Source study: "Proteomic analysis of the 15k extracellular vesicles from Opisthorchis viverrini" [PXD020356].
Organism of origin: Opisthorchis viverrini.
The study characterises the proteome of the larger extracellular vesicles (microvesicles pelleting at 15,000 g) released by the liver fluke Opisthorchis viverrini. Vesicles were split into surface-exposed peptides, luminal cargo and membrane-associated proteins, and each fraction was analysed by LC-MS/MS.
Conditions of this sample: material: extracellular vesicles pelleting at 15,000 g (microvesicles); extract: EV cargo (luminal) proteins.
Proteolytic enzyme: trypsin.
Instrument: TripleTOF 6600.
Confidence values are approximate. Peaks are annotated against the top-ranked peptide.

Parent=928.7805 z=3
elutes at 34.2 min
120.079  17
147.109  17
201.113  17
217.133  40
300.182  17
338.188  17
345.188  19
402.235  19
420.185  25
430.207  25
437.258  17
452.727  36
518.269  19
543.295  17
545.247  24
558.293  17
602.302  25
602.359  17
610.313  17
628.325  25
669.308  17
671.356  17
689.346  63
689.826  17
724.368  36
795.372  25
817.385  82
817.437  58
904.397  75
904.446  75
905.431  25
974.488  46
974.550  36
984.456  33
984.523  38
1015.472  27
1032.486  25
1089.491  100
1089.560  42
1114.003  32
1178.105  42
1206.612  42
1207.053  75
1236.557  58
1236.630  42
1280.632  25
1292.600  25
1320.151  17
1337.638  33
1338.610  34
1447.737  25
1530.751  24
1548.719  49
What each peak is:
* 518.269 = y(4)
* 689.346 = y(6)
* 817.385 = y(8)
* 1032.486 = y(10)
* 1089.491 = y(11)
* 545.247 = y(11)++
* 1236.557 = y(12)
* 1337.638 = y(13)
* 669.308 = y(13)++
* 430.207 = b(5)
* 671.356 = b(7)
* 1447.737 = b(13)
* 724.368 = b(13)++
* 984.456 = b(18)++
* 1015.472 = y(10)-NH3
* 1320.151 = y(24)-NH3++
* 1530.751 = b(14)-H2O
* 420.185 = int. FGQS
* 120.079 = Imm-F
Candidate: AGPFGQLFRPDNFTFGQSGAGNNWAK [90%]
Mods: none
Formula: C127H178N36O36
Mass error: -0.3 ppm
Bond coverage: 9 of 25
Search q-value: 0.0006
Measured neutral mass: 2783.320 Da
Residues the ladder does not order: A1-G5, Q6-L7, F8-F13, Q17-S18, G19-A20, G21-N22, N23-K26